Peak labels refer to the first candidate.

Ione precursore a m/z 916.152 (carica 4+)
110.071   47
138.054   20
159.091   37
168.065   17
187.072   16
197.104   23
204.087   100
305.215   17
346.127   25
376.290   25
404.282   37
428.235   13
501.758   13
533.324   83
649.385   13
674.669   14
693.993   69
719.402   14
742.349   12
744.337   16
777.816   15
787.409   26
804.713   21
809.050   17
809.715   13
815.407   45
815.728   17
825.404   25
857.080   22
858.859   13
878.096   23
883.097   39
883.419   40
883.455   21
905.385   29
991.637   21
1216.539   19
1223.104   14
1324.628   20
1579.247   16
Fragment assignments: no assignments
Leading candidate: none found
Precursor neutral mass: 3660.579 Da

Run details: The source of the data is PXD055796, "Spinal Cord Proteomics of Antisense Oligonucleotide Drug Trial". Species: Homo sapiens. Digestion: trypsin. MS/MS on Orbitrap Astral, fragmentation by HCD.